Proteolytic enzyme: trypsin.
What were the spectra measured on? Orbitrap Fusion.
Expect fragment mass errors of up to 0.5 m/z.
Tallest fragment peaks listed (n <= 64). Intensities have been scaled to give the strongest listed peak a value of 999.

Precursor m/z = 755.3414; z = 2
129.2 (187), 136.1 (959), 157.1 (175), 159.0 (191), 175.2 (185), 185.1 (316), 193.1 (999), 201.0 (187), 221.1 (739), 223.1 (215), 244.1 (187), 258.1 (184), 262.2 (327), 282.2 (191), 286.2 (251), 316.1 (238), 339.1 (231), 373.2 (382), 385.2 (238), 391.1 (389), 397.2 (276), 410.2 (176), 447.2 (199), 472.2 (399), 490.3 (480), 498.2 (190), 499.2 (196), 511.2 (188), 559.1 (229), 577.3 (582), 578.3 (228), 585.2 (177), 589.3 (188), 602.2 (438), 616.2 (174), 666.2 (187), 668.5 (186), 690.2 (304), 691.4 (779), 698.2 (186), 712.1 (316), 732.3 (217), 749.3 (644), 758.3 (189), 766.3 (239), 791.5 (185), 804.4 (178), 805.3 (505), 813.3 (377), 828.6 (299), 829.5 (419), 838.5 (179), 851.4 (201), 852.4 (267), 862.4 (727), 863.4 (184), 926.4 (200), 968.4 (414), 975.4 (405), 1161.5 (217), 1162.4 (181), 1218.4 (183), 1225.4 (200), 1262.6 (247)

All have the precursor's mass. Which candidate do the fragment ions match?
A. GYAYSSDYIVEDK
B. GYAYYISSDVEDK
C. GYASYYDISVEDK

C, that is, GYASYYDISVEDK. Match counts for b and y ions: 7 for A, 6 for B and 9 for C.

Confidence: 0.99
Labelled peaks:
immonium Y 136.1
a2 193.1
b2 221.1
y2-H2O 244.1
y2 262.2
y3-H2O 373.2
y3 391.1
y4-H2O 472.2
y4 490.3
y5-H2O 559.1
y5 577.3
y5 M+1 578.3
y6 690.2
y7 805.3
y8 968.4
y10 1218.4